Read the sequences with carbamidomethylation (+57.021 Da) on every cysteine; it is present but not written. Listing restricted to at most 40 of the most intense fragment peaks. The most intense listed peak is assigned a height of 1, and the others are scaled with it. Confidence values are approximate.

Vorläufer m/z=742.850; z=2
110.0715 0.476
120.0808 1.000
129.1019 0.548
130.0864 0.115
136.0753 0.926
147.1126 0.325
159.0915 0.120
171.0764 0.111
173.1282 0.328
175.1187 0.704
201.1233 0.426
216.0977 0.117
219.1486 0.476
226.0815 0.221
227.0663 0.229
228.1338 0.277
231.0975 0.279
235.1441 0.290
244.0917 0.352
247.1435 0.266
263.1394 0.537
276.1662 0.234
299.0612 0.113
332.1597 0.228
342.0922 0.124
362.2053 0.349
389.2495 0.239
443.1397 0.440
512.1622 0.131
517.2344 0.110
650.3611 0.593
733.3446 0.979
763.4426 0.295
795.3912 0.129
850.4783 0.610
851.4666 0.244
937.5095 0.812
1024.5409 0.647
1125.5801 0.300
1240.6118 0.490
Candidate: QDDTSSSINFLTR picked at isotope +1 90%
Modified residues: none; Chemical formula: C61H98N18O25; Calculated monoisotopic mass: 1482.6951 Da; Cleavages seen: 10 of 12; Source protein: DNA polymerase beta (POLB, P06746); Protein positions: 90-102
Peak identities:
| m/z | ion |
|---|---|
| 120.08 | Imm-F |
| 173.13 | SI-28 internal |
| 175.12 | y1 |
| 201.12 | SI internal |
| 216.10 | a2 |
| 226.08 | b2-18 |
| 227.07 | b2-17 |
| 228.13 | IN internal |
| 244.09 | b2 |
| 276.17 | y2 |
| 342.09 | b3-17 |
| 362.21 | FLT internal |
| 389.25 | y3 |
| 443.14 | b4-17 |
| 650.36 | y5 |
| 733.34 | prec-18^2 |
| 763.44 | y6 |
| 850.48 | y7 |
| 937.51 | y8 |
| 1024.54 | y9 |
| 1125.58 | y10 |
| 1240.61 | y11 |

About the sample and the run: Species: Homo sapiens. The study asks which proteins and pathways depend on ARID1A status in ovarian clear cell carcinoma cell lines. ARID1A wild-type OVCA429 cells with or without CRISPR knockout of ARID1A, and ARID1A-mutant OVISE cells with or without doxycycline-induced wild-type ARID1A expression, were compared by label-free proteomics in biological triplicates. Proteins were cut into peptides with trypsin. Fragmentation: HCD.